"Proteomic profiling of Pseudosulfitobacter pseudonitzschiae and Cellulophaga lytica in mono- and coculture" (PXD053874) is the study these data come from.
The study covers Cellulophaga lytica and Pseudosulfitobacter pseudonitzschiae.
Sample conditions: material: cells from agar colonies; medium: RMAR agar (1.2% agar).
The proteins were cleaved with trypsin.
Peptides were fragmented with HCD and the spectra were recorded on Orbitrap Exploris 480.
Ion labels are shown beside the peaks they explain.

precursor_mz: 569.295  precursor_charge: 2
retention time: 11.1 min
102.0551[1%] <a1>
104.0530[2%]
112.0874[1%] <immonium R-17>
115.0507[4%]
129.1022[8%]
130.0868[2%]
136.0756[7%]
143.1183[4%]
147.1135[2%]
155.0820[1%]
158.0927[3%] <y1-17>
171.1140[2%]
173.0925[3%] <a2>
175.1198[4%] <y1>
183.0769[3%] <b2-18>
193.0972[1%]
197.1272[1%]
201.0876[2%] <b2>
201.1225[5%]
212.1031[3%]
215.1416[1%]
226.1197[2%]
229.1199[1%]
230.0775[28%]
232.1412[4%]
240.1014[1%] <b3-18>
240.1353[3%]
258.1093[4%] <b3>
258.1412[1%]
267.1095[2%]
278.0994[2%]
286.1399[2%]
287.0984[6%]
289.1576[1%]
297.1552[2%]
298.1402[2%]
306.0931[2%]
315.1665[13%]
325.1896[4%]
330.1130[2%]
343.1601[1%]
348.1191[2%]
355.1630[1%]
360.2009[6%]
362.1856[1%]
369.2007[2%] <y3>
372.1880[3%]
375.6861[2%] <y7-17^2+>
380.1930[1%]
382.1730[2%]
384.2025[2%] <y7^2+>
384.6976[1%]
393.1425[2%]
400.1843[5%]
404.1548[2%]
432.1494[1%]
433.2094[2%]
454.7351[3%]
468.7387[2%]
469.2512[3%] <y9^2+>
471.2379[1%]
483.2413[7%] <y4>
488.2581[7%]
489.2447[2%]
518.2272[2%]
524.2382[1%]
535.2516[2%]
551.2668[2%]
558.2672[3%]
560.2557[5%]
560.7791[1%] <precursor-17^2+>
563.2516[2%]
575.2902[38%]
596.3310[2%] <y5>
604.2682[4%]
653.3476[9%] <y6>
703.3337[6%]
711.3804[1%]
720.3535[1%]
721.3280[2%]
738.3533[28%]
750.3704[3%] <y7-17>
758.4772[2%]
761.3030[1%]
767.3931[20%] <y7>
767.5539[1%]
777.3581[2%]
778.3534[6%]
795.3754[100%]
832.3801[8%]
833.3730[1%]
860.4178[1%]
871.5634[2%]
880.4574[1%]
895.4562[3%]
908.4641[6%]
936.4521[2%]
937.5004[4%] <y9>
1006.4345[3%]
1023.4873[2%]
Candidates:
  EAGINGINGHR	confident
Formula: C46H76N18O16
Bond coverage: 8 of 10
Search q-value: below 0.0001
Species: Cellulophaga lytica
Order not fixed by the main ion series: E1-A2, G9-H10
Probably co-isolated: GGDLGYSQQGR (2+), giving 115.0507 b2, 230.0775 b3, 232.1412 y2, 343.1601 b4, 360.2009 y3, 400.1843 b5, 488.2581 y4, 563.2516 b6, 575.2902 y5, 738.3533 y6, 795.3754 y7, 908.4641 y8, 1023.4873 y9